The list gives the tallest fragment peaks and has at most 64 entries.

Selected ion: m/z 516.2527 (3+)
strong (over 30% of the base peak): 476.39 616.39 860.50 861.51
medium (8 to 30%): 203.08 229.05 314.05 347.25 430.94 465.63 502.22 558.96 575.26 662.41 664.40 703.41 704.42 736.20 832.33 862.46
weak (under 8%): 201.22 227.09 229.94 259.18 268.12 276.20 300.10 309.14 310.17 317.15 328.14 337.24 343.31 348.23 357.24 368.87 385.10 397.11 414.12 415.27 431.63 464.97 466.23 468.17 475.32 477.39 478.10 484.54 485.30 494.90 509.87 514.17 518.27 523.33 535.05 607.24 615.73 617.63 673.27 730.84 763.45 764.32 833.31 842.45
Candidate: SDNNAGKPTSVEATR (prob. 99%)
Modified residues: none
Elemental formula: C61H103N21O26
Theoretical neutral mass: 1545.7383 Da
Share of listed intensity explained: 51%
Stretches of unproven order: S1-D2, T14-R15
Peak annotations: b2 = 203.08 | y2-NH3 = 259.18 | y2 = 276.20 | b3-NH3 = 300.10 | b3 = 317.15 | y3 = 347.25 | b4-NH3 = 414.12 | y8++ = 430.94 | y4 = 476.39 | y4 13C = 477.39 | y9++ = 494.90 | b5 = 502.22 | y10++ = 523.33 | y11++ = 558.96 | y5 = 575.26 | y6 = 662.41 | y7 = 763.45 | y8 = 860.50 | y8 13C = 861.51

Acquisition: Origin (species): Arabidopsis thaliana. The sample: genotype: DCS6 overexpression (YFP tag); treatment: immunoprecipitation bait DCS6 (YFP tag). Digestion enzyme: trypsin. For these measurements the instrument was Orbitrap Fusion and fragmentation was done by HCD. Low-resolution MS/MS; allow 0.5 m/z on fragment masses.